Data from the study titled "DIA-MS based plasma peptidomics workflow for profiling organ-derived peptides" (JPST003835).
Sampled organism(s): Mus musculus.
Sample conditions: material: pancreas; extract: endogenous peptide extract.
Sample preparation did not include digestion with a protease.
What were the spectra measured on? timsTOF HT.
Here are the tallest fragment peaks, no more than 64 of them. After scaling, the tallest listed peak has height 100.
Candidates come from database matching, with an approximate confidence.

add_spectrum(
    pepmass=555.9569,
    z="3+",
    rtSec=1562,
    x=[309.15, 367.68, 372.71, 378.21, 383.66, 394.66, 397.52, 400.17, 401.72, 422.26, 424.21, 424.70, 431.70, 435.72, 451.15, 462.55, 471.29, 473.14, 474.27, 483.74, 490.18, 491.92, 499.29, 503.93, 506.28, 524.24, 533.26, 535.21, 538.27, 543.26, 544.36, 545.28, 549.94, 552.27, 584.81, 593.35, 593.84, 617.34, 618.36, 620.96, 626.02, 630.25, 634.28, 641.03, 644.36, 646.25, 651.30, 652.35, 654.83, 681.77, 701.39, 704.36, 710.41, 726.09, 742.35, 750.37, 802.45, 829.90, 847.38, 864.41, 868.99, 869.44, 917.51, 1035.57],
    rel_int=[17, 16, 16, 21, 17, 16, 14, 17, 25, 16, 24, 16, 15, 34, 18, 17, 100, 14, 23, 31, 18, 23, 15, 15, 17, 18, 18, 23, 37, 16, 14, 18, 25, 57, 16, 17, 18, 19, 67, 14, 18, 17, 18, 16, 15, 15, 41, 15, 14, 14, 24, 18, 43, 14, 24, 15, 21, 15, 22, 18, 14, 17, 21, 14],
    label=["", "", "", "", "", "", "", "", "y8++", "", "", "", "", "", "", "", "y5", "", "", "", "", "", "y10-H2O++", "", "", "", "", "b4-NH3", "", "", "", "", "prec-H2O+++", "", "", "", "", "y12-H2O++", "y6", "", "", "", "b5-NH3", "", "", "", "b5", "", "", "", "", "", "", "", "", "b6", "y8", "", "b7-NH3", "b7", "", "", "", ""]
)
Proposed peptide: WNNHVVNPSFPKVGA [high]
Calculated mass: 1664.8423 Da | Intensity explained: 29% | Bonds covered: 5 of 14 | Species: Mus musculus